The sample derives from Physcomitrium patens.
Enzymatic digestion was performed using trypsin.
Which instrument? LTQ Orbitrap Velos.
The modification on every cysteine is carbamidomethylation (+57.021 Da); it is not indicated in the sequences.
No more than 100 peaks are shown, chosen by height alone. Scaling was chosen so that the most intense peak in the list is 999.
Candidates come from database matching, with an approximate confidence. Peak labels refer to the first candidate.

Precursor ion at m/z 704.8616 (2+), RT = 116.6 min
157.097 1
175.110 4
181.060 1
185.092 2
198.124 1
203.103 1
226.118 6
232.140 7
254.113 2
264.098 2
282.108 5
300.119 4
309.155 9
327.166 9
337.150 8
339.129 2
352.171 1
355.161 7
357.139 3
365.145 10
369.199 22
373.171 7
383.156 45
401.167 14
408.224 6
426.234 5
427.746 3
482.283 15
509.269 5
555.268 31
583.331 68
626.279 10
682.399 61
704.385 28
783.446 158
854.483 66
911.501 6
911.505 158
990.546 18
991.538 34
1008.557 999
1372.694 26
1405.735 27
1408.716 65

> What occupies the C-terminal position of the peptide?
R (arginine).

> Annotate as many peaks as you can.
- y2, 232.14
- y3, 369.20
- y4, 482.28
- y5, 583.33
- y6, 682.40
- y7, 783.45
- y8, 854.48
- y8^2, 427.75
- y9, 911.51
- y10, 1008.56
- b3, 300.12
- b4, 401.17
- b7, 626.28
- y3-NH3, 352.17
- y10-H2O, 990.55
- y10-NH3, 991.54
- b2-H2O, 181.06
- b3-H2O, 282.11
- b4-H2O, 383.16
- a4, 373.17
- p, 1408.72
- internal TT-H2O, 185.09
- internal TT, 203.10
- internal PGA, 226.12
- internal TPGA, 327.17
- internal PGATV, 426.23

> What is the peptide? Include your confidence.
- [Gln->pyro-Glu]-QSTTPGATVTIHGR, probability 0.99

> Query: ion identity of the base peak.
The signal at m/z 1008.557 corresponds to y10, namely the last 10 residues (PGATVTIHGR), charge 1+.